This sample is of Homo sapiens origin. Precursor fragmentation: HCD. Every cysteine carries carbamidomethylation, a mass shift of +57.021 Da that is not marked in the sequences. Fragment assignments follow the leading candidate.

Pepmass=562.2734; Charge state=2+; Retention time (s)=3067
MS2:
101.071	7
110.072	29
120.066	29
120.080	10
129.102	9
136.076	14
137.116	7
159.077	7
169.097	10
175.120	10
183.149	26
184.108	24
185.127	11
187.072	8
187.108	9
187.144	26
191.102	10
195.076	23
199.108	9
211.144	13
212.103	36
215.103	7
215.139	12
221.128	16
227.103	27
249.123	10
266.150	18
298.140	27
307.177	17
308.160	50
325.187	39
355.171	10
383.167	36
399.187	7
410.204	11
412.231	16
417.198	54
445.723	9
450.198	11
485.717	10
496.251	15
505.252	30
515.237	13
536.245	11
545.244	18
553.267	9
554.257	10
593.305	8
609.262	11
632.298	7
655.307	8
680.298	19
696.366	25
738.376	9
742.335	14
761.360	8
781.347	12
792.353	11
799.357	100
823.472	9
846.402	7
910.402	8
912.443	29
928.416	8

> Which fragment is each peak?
{"799.357": "y8", "417.198": "y4", "308.160": "b3-NH3", "325.187": "b3", "212.103": "b2", "383.167": "internal GSTH", "505.252": "y10^2+", "912.443": "y9", "110.072": "imm(H)", "120.066": "y1", "298.140": "internal PEA", "227.103": "internal PE", "183.149": "internal PL-CO", "184.108": "a2", "195.076": "b2-NH3", "307.177": "b3-H2O", "496.251": "y10-H2O^2+", "742.335": "y7", "211.144": "internal PL", "781.347": "y8-H2O", "536.245": "y5-H2O", "554.257": "y5", "191.102": "y2", "553.267": "prec-H2O^2+", "199.108": "internal PE-CO", "655.307": "y6", "593.305": "internal PLGSTH", "399.187": "y4-H2O"}

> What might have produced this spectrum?
NPLGSTHPEAT
How sure: secure, 99%